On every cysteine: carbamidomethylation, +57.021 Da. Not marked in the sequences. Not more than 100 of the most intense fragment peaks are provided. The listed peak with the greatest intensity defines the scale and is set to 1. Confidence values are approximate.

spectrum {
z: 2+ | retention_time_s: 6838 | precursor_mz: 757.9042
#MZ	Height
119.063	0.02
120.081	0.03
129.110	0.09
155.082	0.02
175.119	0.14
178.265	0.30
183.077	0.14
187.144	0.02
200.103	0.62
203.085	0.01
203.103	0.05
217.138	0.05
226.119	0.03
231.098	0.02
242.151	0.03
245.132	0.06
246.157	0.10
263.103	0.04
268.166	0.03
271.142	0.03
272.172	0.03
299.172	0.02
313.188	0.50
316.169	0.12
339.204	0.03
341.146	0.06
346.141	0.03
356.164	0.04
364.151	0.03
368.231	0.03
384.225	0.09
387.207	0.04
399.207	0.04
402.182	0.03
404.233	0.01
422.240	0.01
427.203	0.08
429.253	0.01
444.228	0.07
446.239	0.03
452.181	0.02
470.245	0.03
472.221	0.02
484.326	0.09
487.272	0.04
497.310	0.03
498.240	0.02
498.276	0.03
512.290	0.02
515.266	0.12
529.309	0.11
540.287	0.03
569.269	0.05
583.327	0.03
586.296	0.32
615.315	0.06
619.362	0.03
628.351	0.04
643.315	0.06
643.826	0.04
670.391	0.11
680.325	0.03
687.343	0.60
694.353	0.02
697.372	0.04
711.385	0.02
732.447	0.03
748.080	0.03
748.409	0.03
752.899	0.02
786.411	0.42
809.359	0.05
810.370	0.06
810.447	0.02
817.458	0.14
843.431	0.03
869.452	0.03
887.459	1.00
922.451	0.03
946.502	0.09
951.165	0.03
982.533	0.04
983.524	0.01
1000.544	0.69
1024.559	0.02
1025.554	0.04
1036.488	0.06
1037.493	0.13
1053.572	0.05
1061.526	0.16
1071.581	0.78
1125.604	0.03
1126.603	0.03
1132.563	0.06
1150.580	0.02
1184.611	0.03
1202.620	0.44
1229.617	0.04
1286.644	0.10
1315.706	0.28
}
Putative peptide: AQLMALTVTPNEAR [0.99]
Mods: none; Molecular formula: C64H111N19O21S; Calculated mass: 1513.7923 Da; Cleavages seen: 10 of 13; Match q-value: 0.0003; Protein: tRNA uridine 5-carboxymethylaminomethyl modification enzyme MnmG (mnmG, Q2K2S1); Neutral mass: 1513.794 Da; Residues whose order the peaks leave open: A1-Q2, P10-E12
Peak annotations:
- y1, 175.119
- b2-NH3, 183.077
- b2, 200.103
- int(MA), 203.085
- int(LM-CO), 217.138
- int(QL), 242.151
- int(LM), 245.132
- y2, 246.157
- b3, 313.188
- int(LMA), 316.169
- int(PNE), 341.146
- b4-NH3, 427.203
- int(LMAL), 429.253
- b4, 444.228
- y4-NH3, 472.221
- a5, 487.272
- b5-NH3, 498.240
- b5, 515.266
- y5-NH3, 569.269
- y5, 586.296
- b6, 628.351
- y6, 687.343
- b7-H2O, 711.385
- y7, 786.411
- y8-H2O, 869.452
- y8, 887.459
- y9-H2O, 982.533
- y9-NH3, 983.524
- y9, 1000.544
- y10-H2O, 1053.572
- y10, 1071.581
- y11-H2O, 1184.611
- y11, 1202.620
- y12, 1315.706
Probably co-isolated: TEGPADEFGEPVLR, charge 2, m/z 758.87; its peaks: b2 231.098, y4 484.326, y6 670.391, y7 817.458, y8 946.502, y9 1061.526, y10 1132.563, y11 1229.617, y12 1286.644

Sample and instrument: The sample is from Rhizobium etli CFN 42. Cells lysed in urea/CHAPS, reduced, alkylated with IAA, ethanol-precipitated, lysines chemically acetylated, trypsin-digested, SDC removed; nano-LC-MS/MS on Orbitrap, MaxQuant label-free identification. Peptides were generated by digestion with trypsin. Instrument: LTQ (fragmentation by HCD).